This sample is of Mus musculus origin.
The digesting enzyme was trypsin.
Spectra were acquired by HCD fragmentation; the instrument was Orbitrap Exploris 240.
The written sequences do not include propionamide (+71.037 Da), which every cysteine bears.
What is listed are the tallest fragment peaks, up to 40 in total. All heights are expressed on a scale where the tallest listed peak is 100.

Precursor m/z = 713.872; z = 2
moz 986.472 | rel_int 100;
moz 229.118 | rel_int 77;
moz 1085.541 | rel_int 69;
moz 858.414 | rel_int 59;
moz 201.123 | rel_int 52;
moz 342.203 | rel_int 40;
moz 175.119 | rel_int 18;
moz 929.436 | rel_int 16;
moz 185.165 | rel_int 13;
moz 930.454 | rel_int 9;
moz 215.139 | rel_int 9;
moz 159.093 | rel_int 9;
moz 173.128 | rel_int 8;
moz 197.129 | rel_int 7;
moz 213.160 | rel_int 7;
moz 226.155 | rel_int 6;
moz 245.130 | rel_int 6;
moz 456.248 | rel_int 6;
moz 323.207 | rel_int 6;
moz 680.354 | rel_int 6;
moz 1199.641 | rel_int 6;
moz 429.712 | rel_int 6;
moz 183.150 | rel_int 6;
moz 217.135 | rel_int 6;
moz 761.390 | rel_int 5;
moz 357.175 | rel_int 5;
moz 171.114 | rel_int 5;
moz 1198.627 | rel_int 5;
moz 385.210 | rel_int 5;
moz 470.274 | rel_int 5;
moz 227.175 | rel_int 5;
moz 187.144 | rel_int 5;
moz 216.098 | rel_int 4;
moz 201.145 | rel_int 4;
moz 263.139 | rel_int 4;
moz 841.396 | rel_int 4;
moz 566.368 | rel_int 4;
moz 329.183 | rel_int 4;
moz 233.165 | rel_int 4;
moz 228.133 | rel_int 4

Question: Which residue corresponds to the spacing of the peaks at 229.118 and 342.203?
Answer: gap=113.085; residue=leucine or isoleucine (L/I); residue mass=113.084

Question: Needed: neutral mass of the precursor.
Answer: M = (m/z − 1.00728) × 2 = 1425.729 Da.

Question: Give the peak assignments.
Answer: 175.119 is y1, 858.414 is y6, 429.712 is y6(2+), 986.472 is y8, 1085.541 is y9, 1198.627 is y10, 229.118 is b2, 342.203 is b3, 841.396 is y6-NH3, 201.123 is a2, 185.165 is int IV-CO, 213.160 is int IV, 227.175 is int LI, 228.133 is int VGA, 1199.641 is y10 iso1

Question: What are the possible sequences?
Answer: DLIVGAPYFFER
Probability: 99%
Lower-ranked matches: -

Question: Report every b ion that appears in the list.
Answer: b2 and b3.

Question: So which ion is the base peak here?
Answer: m/z 986.472 represents y8, namely the last 8 residues (GAPYFFER), charge 1+.

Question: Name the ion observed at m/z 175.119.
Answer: The m/z 175.119 peak is y1, meaning the last residue (R), charge 1+.

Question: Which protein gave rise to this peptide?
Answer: Integrin alpha-7 (Itga7, Q61738), residues 380 to 391.